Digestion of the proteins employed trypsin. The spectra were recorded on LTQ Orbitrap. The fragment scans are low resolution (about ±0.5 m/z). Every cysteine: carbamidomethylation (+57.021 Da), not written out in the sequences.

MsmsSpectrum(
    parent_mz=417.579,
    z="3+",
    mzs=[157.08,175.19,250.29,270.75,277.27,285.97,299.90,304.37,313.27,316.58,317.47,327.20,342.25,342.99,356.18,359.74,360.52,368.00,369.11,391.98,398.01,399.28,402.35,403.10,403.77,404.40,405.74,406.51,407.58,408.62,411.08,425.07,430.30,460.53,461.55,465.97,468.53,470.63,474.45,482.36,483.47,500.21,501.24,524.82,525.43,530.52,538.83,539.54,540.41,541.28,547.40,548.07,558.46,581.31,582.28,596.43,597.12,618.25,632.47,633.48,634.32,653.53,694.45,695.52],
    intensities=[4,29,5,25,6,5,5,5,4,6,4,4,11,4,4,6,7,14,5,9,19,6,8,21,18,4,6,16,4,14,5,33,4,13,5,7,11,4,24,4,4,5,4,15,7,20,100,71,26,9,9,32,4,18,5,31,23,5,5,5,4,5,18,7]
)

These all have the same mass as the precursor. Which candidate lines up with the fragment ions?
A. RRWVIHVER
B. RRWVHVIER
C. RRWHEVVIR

RRWVIHVER, choice A. Matches (b and y ions) = 16 for A, 12 for B and 7 for C.

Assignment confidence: 99%
Matched peaks: 175.19 y(1) | 270.75 y(4)++ | 313.27 b(2) | 368.00 y(6)-H2O++ | 403.10 y(3) | 425.07 b(6)++ | 474.45 b(7)++ | 538.83 b(8)++ | 548.07 y(8)++ | 653.53 y(5)